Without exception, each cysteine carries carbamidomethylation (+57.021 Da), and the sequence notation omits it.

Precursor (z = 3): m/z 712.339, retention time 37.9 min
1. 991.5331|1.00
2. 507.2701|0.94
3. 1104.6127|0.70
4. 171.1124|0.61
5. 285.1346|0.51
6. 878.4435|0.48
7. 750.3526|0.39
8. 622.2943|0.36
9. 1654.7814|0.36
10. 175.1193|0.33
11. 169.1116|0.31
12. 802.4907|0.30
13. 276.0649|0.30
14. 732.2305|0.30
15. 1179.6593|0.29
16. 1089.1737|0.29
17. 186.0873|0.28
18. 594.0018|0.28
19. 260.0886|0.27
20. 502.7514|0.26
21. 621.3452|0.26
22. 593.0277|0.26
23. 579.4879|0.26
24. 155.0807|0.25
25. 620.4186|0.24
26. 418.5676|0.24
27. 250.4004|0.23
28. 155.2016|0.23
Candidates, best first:
  AVEGDCDFHILKQDGQFR (near certain)
Mods: only the fixed ones | Molecular formula: C92H139N27O30S | Backbone bonds with an ion: 9 of 17 | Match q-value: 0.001 | Observed mass: 2133.995 Da | Termini: one end was not made by the enzyme | Order taken from the database: A1-V2, E3-F8, G15-F17
Annotation: {"991.5331": "y8", "507.2701": "y4", "1104.6127": "y9", "171.1124": "b2", "285.1346": "internal-FH", "878.4435": "y7", "750.3526": "y6", "622.2943": "y5", "175.1193": "y1", "276.0649": "internal-DC", "186.0873": "internal-GQ", "621.3452": "y10++"}

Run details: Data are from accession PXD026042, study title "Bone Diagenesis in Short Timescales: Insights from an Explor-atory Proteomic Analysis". The biological material was derived from Rattus rattus. Recorded for this sample: material: limb bone; extract: acid-insoluble guanidine hydrochloride extract. Cleaved with trypsin. The measurements were made on Q Exactive HF.